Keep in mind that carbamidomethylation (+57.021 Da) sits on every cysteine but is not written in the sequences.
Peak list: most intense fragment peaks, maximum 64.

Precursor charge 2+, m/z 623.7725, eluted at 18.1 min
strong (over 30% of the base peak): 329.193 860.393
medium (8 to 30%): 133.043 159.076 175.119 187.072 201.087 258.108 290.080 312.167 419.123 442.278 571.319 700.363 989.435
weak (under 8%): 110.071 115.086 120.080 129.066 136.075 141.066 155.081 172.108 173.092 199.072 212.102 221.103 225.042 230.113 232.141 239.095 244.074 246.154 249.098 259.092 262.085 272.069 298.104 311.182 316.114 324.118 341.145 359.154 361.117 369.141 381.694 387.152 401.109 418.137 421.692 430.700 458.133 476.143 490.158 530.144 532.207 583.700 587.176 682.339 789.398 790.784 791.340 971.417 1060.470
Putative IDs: {"ADAECEEIPGR": 0.99}
Modified residues: only the fixed ones
Molecular formula: C49H79N15O21S
Mass error: +0.7 ppm
Bond coverage: 9 of 10
Protein's organism: Homo sapiens
Precursor neutral mass: 1245.530 Da
Residues the ladder does not order: A1-D2
Peak labels: Imm-C(cam) (133.043), internal PG (155.081), a2 (159.076), internal AE-28 (173.092), y1 (175.119), b2 (187.072), internal AE (201.087), a3 (230.113), y2 (232.141), b3 (258.108), internal EE (259.092), internal EC-28 (262.085), internal EC-18 (272.069), internal EC (290.080), internal DAE-18 (298.104), y3-18 (311.182), y3-17 (312.167), internal DAE (316.114), y3 (329.193), a4 (359.154), internal AEC (361.117), b4-18 (369.141), b4 (387.152), internal ECE-18 (401.109), internal ECE (419.123), y7-18(2+) (421.692), y7(2+) (430.700), y4 (442.278), internal DAEC (476.143), internal AECE (490.158), internal CEEI (532.207), y5 (571.319), y6 (700.363), y7 (860.393), y8-18 (971.417), y8 (989.435), y9 (1060.470)

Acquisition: Sample source (organism): Homo sapiens. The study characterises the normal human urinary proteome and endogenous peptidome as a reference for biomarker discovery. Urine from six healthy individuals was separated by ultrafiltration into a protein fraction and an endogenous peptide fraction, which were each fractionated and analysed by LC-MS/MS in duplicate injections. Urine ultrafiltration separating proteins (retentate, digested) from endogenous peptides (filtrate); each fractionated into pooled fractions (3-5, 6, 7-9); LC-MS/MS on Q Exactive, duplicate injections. Sample details: material: urine; clinical group: healthy; extract: protein fraction (ultrafiltration retentate, digested); fraction: fraction 3-5; method: LC-MS/MS, Q Exactive. Precursors were fragmented using HCD.